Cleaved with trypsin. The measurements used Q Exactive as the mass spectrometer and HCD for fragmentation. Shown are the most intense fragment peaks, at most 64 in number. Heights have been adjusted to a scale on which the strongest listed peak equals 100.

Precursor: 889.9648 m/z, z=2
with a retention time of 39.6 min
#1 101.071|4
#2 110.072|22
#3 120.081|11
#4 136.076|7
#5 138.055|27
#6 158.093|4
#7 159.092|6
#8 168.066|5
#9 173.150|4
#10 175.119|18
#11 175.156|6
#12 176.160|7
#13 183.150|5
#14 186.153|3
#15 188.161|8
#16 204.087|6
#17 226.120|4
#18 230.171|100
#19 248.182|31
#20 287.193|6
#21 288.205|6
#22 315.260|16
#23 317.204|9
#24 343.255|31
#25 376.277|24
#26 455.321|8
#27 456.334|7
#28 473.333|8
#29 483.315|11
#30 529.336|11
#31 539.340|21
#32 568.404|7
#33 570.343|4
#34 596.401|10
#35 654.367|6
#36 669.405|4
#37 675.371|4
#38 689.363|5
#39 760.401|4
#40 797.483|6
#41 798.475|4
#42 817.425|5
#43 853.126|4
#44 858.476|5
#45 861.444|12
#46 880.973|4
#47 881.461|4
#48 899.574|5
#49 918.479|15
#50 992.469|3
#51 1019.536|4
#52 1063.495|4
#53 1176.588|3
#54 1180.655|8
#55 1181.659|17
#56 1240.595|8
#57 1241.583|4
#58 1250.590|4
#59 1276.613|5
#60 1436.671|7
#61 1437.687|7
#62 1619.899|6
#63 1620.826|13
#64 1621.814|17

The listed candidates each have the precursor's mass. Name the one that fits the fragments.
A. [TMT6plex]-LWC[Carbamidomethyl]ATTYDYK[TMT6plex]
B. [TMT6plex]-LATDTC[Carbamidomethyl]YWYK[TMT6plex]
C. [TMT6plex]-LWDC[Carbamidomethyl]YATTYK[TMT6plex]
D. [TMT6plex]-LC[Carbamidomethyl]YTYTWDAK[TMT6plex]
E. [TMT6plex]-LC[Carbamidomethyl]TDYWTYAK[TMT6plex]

The answer is A.

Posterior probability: 0.99
Fragment matches:
376.277,y1
539.340,y2
654.367,y3
817.425,y4
918.479,y5
1019.536,y6
1250.590,y8
1436.671,y9
343.255,b1
529.336,b2
689.363,b3
760.401,b4
861.444,b5
1240.595,b8
315.260,a1
880.973,parent-18(2+)
881.461,parent-17(2+)
136.076,immonium Y
159.092,immonium W
230.171,tag ion